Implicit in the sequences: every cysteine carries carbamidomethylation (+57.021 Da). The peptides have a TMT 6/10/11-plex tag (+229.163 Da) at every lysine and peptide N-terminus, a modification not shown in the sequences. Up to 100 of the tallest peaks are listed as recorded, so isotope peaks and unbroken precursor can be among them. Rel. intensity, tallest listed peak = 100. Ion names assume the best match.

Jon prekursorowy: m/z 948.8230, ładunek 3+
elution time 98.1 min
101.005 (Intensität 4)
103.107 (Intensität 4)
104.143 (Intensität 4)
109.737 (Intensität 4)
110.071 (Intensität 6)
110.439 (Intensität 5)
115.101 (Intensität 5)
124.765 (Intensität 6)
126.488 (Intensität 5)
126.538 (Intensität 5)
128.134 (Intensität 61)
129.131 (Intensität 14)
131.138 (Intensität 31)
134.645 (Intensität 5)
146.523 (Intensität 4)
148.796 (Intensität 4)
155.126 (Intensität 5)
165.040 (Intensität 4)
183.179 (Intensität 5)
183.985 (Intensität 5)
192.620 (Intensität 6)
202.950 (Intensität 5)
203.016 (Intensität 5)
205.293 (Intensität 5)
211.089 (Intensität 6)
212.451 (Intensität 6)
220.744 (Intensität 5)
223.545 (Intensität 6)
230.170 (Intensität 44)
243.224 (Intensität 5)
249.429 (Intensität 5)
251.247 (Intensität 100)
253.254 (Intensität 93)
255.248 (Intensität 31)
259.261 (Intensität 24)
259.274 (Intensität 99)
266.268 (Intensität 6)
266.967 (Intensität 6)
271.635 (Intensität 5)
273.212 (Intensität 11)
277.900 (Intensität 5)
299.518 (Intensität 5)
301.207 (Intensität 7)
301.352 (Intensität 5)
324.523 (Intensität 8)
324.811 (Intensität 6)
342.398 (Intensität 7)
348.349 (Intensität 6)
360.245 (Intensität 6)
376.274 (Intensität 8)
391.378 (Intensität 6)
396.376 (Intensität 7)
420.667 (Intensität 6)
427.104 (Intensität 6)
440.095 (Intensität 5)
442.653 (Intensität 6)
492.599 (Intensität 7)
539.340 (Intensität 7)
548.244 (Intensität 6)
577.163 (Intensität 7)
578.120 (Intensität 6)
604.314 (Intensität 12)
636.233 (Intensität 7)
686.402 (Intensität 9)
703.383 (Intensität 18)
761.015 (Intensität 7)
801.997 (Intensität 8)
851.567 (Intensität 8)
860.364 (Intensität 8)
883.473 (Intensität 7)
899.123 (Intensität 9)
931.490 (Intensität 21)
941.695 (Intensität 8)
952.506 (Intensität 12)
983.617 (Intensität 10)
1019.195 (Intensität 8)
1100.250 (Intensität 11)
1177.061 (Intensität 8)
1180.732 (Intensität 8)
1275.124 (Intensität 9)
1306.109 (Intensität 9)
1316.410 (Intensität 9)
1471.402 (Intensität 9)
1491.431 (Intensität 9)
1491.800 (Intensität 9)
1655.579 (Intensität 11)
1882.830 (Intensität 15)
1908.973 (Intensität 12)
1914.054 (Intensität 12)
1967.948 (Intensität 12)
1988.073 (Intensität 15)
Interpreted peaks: immonium H at 110.071, reporter ion at 128.134, reporter ion at 129.131, reporter ion at 131.138, intact tag at 230.170, a1 at 273.212, b1 at 301.207, a2 at 360.245, y1 at 376.274, y2 at 539.340, b4 at 604.314, y3 at 686.402, b5 at 703.383, b7 at 931.490, y5 at 952.506
Candidate sequences:
1. ASSEVLDEGSTDKDHEFYK	90%
Precursor mass error: +1.3 ppm
Intensity explained: 24%
Cleavages seen: 8 of 18
Organism: Mytilus galloprovincialis
Residues the ladder does not order: S2-E4, L6-D7, E8-D14, H15-E16

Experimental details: Material from Mytilus galloprovincialis was analysed. Mediterranean mussels were challenged with waterborne Vibrio splendidus for 24 hours and hemolymph proteomes were compared with unchallenged controls. Hemocytes and serum were analysed separately, each as a TMT 10-plex of 5 control and 5 infected pools, fractionated into 8 high-pH fractions. Conditions of this sample: run type: fraction series; material: hemocytes; tmt mix: 5 control and 5 Vibrio splendidus infected pools; fraction: high pH fraction 3. Peptides were generated by digestion with trypsin. The peptides were measured on LTQ Orbitrap Elite.